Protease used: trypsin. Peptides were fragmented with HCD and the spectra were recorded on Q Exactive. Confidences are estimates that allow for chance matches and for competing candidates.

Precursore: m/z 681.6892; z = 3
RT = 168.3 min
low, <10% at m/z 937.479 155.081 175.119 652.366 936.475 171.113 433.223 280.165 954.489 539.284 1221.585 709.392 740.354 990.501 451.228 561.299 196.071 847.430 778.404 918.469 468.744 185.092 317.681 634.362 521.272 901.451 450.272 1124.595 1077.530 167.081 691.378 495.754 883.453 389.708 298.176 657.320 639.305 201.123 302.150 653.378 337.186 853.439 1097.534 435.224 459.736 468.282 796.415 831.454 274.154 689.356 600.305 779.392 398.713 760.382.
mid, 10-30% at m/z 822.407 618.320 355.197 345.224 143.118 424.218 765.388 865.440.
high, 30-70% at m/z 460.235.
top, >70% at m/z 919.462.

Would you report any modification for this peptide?
None to report.

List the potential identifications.
AVPSIGPSLGSSAPGFGTDGIR
Assignment confidence: 0.99
Close rivals: none in contention

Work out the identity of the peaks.
143.118 [a2], 155.081 [internal GP], 167.081 [internal PS-H2O], 171.113 [b2], 175.119 [y1], 185.092 [internal PS], 201.123 [internal SI], 280.165 [internal PSI-H2O], 298.176 [internal PSI], 302.150 [internal PGF], 337.186 [b4-H2O], 345.224 [y3], 355.197 [b4], 450.272 [b5-H2O], 451.228 [y9-H2O^2], 460.235 [y9^2], 468.282 [b5], 495.754 [y10^2], 539.284 [internal PSIGPS], 561.299 [y5], 600.305 [y6-H2O], 618.320 [y6], 691.378 [b8-H2O], 709.392 [b8], 765.388 [y7], 779.392 [y17-H2O^2], 822.407 [y8], 901.451 [y9-H2O], 919.462 [y9], 990.501 [y10], 1077.530 [y11], 1124.595 [b13], 1221.585 [y13]

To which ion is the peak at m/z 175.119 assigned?
mz=175.119; ion=y1; description=the last residue (R), charge 1+

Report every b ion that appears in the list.
b2, b4, b5, b8 and b13.

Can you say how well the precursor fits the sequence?
Referenced to the computed m/z of 681.6884, the error is +1.2 ppm.

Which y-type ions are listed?
y1, y3, y5, y6, y7, y8, y9, y10, y11 and y13.